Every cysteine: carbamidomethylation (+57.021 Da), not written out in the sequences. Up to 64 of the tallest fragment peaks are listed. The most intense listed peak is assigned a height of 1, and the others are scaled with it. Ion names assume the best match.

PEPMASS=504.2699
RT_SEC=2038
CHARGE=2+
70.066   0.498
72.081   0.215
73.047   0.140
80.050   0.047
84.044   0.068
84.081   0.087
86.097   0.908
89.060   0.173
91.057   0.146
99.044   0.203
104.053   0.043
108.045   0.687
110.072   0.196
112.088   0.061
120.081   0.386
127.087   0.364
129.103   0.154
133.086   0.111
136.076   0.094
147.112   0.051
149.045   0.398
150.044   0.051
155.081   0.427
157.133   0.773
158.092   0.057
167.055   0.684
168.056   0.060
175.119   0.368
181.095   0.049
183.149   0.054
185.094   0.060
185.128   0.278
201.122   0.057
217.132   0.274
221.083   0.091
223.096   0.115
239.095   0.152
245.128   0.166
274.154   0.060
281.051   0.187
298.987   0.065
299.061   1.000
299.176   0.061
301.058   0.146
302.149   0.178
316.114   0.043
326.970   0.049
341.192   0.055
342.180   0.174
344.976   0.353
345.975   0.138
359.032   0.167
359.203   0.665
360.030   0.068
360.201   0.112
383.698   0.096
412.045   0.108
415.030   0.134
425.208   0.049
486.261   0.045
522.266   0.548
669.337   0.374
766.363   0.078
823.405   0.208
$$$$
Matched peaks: 175.119 (y1 +R) | 359.203 (y3 +PS) | 522.266 (y4 +Y) | 669.337 (y5 +F) | 383.698 (y6^2 +P) | 823.405 (y7 +G) | 185.128 (b2 +AL) | 158.092 (y1-NH3) | 245.128 (y2-NH3) | 341.192 (y3-H2O) | 342.180 (y3-NH3) | 157.133 (a2) | 127.087 (int. GP-CO) | 155.081 (int. GP) | 302.149 (int. GPF) | 70.066 (P immonium) | 86.097 (L/I immonium) | 112.088 (R-NH3 immonium) | 120.081 (F immonium) | 136.076 (Y immonium)
Candidates, best first:
1) ALGPFYPSR - 99%
PTMs: none
Calculated mass: 1006.5236 Da
Precursor mass error: +1.6 ppm
Matched intensity: 48%
Bonds covered: 6 of 8
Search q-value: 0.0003
Species: Mus musculus
Observed mass: 1006.525 Da
Residues the ladder does not order: A1-L2, P7-S8

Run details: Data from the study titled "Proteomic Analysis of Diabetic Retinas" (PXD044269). Organism of origin: Mus musculus. Experimental condition: strain: C57BL/6J; material: retina; extract: global proteome (no glycan enrichment). The proteins were cleaved with trypsin. Fragmentation: HCD; instrument: LTQ Orbitrap Velos.